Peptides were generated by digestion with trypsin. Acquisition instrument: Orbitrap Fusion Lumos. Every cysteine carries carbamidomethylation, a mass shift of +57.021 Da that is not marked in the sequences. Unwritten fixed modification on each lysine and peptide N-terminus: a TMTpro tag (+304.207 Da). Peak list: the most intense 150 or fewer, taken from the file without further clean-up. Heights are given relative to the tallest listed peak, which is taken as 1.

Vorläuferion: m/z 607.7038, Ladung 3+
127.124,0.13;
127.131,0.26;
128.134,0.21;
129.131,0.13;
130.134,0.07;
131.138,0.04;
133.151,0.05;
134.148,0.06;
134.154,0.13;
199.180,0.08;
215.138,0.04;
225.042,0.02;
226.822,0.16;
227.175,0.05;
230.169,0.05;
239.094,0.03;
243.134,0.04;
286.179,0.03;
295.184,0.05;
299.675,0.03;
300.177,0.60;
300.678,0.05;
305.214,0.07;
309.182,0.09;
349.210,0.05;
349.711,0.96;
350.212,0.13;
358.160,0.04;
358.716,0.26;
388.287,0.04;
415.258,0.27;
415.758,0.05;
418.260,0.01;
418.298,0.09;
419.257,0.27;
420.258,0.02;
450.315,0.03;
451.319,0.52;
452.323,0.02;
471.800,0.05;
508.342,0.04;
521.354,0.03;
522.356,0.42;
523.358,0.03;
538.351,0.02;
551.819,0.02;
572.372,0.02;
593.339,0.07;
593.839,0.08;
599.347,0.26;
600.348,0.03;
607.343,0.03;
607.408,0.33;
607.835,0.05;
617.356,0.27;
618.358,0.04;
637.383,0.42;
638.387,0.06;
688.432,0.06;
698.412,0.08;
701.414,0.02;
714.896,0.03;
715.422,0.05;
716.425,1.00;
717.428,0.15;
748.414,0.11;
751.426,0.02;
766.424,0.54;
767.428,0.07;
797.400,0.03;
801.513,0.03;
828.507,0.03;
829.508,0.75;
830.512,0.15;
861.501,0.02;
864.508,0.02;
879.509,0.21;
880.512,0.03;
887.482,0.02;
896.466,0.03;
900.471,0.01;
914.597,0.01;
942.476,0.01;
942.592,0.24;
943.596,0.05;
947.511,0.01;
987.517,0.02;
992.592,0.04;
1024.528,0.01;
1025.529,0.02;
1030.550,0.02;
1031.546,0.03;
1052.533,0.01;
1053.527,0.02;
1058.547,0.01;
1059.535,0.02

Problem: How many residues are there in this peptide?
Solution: Peptide length = 11 residues.

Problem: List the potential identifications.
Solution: NPTVLLIEDAK
Confidence: confident

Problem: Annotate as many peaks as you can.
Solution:
451.319 → y1
522.356 → y2
637.383 → y3
766.424 → y4
879.509 → y5
992.592 → y6
419.257 → b1
617.356 → b3
716.425 → b4
829.508 → b5
942.592 → b6
748.414 → y4-18
861.501 → y5-18
599.347 → b3-18
698.412 → b4-18
688.432 → a4
801.513 → a5
914.597 → a6
199.180 → int LL-28
215.138 → int IE-28
227.175 → int LL
243.134 → int IE
358.160 → int IED
305.214 → intact tag
127.124 → reporter
127.131 → reporter
128.134 → reporter
129.131 → reporter
130.134 → reporter
131.138 → reporter
133.151 → reporter
134.148 → reporter
134.154 → reporter
420.258 → b1 M+1
452.323 → y1 M+1
523.358 → y2 M+1
600.348 → b3-18 M+1
618.358 → b3 M+1
638.387 → y3 M+1
717.428 → b4 M+1
767.428 → y4 M+1
830.512 → b5 M+1
880.512 → y5 M+1
943.596 → b6 M+1
Apparently also in the isolation window: LPGEEGLWQIHLQDGK [z=4] - y2 508.342, b3 572.372, b4 701.414, y4 751.426, y5 864.508, b6 887.482